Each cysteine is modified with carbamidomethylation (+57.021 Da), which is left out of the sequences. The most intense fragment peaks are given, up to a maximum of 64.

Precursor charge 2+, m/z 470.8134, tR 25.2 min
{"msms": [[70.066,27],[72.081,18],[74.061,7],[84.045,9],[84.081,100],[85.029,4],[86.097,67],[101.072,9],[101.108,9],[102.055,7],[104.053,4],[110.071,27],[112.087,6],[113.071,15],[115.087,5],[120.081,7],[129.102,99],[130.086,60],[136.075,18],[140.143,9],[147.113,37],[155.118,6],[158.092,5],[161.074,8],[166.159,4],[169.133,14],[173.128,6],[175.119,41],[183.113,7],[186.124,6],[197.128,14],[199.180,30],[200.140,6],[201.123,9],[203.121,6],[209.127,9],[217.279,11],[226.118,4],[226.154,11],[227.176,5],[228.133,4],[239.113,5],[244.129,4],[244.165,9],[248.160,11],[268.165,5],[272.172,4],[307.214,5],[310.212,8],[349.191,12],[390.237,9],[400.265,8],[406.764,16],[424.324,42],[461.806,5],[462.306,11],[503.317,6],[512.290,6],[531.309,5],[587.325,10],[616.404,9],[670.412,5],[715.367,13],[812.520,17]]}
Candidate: KPVIIAATK (confident, 99%)
Modified residues: none | Calculated monoisotopic mass: 939.6117 Da | Intensity explained: 56% | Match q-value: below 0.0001 | Protein: Rho GTPase-activating protein 5 (Arhgap5, P97393) | Location: 192-200 | Taxon: Mus musculus | Measured neutral mass: 939.612 Da
Peak labels: 70.07 -> P immonium, 72.08 -> V immonium, 74.06 -> T immonium, 84.08 -> K-NH3 immonium, 86.10 -> L/I immonium, 101.11 -> a1, 129.10 -> y1-H2O, 130.09 -> y1-NH3, 147.11 -> y1, 209.13 -> b2-NH3, 226.12 -> internal AAT-H2O, 226.15 -> b2, 244.13 -> internal AAT, 248.16 -> y2, 307.21 -> b3-H2O, 310.21 -> internal PVI, 390.24 -> y4, 406.76 -> y8^2, 461.81 -> p-H2O^2, 462.31 -> p-NH3^2, 503.32 -> y5, 616.40 -> y6, 812.52 -> y8

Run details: Material from Mus musculus was analysed. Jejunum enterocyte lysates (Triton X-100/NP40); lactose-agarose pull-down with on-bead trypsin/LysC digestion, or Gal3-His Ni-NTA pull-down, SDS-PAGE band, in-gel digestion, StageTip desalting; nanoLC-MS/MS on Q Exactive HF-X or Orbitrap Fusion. Conditions of this sample: strain: C57BL/6; material: jejunum enterocytes. Protease: trypsin. Fragmentation used: HCD.